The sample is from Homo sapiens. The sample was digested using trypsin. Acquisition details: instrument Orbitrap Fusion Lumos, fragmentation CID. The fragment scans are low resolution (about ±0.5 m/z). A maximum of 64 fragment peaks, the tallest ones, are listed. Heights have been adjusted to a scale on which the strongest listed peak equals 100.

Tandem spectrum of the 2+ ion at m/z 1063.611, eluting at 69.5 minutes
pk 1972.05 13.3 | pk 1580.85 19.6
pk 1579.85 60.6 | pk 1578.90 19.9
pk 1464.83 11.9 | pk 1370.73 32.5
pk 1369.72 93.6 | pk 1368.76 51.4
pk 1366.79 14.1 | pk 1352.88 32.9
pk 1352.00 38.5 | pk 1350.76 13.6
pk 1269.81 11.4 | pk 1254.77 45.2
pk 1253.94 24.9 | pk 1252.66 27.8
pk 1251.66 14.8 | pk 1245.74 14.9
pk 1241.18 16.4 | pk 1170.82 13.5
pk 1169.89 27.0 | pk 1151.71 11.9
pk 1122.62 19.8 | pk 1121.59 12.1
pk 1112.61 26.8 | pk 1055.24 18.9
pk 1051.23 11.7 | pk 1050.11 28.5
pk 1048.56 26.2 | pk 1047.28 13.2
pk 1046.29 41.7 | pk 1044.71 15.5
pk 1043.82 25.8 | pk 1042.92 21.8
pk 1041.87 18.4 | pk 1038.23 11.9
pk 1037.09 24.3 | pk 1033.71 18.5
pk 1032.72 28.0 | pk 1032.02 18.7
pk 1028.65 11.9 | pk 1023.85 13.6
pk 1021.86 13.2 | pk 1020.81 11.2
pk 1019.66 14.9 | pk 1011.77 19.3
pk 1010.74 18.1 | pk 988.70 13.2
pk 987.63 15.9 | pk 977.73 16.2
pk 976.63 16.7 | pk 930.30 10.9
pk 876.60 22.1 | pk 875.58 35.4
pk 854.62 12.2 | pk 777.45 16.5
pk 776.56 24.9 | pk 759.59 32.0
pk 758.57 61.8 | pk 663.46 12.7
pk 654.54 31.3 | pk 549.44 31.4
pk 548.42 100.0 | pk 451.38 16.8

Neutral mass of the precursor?
In daltons, 2125.207, from (m/z − 1.00728) × 2.

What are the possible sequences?
  [TMTpro]-MQVLVTYGGDPIPK[TMTpro], probability 0.99

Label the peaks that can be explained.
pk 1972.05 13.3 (unknown) | pk 1580.85 19.6 (unknown)
pk 1579.85 60.6 (unknown) | pk 1578.90 19.9 (b12+)
pk 1464.83 11.9 (unknown) | pk 1370.73 32.5 (unknown)
pk 1369.72 93.6 (unknown) | pk 1368.76 51.4 (b10+)
pk 1366.79 14.1 (unknown) | pk 1352.88 32.9 (unknown)
pk 1352.00 38.5 (unknown) | pk 1350.76 13.6 (y10+ or b10-H2O+)
pk 1269.81 11.4 (unknown) | pk 1254.77 45.2 (unknown)
pk 1253.94 24.9 (unknown) | pk 1252.66 27.8 (unknown)
pk 1251.66 14.8 (y9+) | pk 1245.74 14.9 (unknown)
pk 1241.18 16.4 (unknown) | pk 1170.82 13.5 (unknown)
pk 1169.89 27.0 (unknown) | pk 1151.71 11.9 (unknown)
pk 1122.62 19.8 (b7-NH3+) | pk 1121.59 12.1 (b7-H2O+)
pk 1112.61 26.8 (unknown) | pk 1055.24 18.9 (unknown)
pk 1051.23 11.7 (unknown) | pk 1050.11 28.5 (unknown)
pk 1048.56 26.2 (unknown) | pk 1047.28 13.2 (unknown)
pk 1046.29 41.7 (unknown) | pk 1044.71 15.5 (unknown)
pk 1043.82 25.8 (unknown) | pk 1042.92 21.8 (unknown)
pk 1041.87 18.4 (unknown) | pk 1038.23 11.9 (unknown)
pk 1037.09 24.3 (unknown) | pk 1033.71 18.5 (unknown)
pk 1032.72 28.0 (unknown) | pk 1032.02 18.7 (unknown)
pk 1028.65 11.9 (unknown) | pk 1023.85 13.6 (unknown)
pk 1021.86 13.2 (unknown) | pk 1020.81 11.2 (unknown)
pk 1019.66 14.9 (unknown) | pk 1011.77 19.3 (unknown)
pk 1010.74 18.1 (unknown) | pk 988.70 13.2 (unknown)
pk 987.63 15.9 (y7+) | pk 977.73 16.2 (unknown)
pk 976.63 16.7 (b6+) | pk 930.30 10.9 (unknown)
pk 876.60 22.1 (b5+ 13C) | pk 875.58 35.4 (b5+)
pk 854.62 12.2 (unknown) | pk 777.45 16.5 (unknown)
pk 776.56 24.9 (b4+) | pk 759.59 32.0 (y4+ 13C)
pk 758.57 61.8 (y4+) | pk 663.46 12.7 (b3+)
pk 654.54 31.3 (unknown) | pk 549.44 31.4 (y2+ 13C)
pk 548.42 100.0 (y2+) | pk 451.38 16.8 (y1+)

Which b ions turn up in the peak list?
b3, b4, b5, b6, b10 and b12.